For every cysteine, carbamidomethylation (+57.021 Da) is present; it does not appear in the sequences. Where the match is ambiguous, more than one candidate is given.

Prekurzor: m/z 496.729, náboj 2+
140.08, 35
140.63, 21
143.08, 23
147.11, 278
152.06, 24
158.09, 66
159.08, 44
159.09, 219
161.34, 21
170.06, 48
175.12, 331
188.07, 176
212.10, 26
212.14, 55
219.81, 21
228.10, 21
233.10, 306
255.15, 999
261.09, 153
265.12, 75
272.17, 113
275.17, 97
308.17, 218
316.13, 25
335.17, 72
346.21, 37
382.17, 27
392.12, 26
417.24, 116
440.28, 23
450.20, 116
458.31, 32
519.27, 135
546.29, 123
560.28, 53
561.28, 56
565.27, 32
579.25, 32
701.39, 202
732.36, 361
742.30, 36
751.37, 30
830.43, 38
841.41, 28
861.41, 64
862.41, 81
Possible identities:
#1 MEWEAAGAK - 99%
Mods: none
Chemical formula: C43H65N11O14S
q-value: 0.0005
Protein match: Ribosome biogenesis protein BRX1 homolog (K12H4.3, P34524)
Residues: 20-28
Taxon: Caenorhabditis elegans
Order not fixed by the main ion series: G7-A8
Peak identities:
147.11,y1
275.17,y3
346.21,y4
417.24,y5
546.29,y6
732.36,y7
861.41,y8
261.09,b2
233.10,a2
159.09,immonium W

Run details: The sample is from Caenorhabditis elegans. Sample details: material: whole worm lysate, RNA bait pulldown; time: gravid adult; medium: NGM plates with E. coli HB101. Proteins were proteolysed with trypsin. Analysis was carried out on Q Exactive. The peak lists were processed by MaxQuant, which moves fragments of known charge to their 1+ m/z.